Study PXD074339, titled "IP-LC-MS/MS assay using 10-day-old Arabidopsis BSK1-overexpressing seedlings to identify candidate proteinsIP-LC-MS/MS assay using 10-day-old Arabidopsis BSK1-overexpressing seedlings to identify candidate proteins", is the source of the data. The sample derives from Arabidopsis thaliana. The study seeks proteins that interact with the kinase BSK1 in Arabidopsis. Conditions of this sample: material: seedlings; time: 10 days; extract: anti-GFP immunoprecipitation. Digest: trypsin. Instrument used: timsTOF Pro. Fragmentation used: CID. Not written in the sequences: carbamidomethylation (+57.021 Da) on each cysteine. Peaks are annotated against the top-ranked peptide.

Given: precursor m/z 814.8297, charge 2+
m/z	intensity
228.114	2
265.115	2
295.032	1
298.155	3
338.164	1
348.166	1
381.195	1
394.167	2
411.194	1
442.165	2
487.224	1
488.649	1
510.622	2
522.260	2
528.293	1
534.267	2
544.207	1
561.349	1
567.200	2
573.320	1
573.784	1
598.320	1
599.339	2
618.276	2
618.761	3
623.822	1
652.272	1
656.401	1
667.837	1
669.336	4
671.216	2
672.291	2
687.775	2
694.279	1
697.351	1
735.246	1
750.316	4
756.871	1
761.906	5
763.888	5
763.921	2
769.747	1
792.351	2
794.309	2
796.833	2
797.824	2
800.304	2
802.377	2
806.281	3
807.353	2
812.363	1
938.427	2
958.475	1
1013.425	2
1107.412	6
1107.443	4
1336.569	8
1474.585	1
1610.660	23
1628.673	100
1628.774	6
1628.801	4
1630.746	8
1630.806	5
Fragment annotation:
mz,ion
265.12,a2
298.16,y3
394.17,b3
522.26,b4
669.34,b5
750.32,y12++
800.30,y7
1107.41,y9
1336.57,y11
1628.67,p
Proposed peptide: EYTKFCEEEDAAH (90%)
Precursor neutral mass: 1627.645 Da
Residues the ladder does not order: E7-D10, A11-H13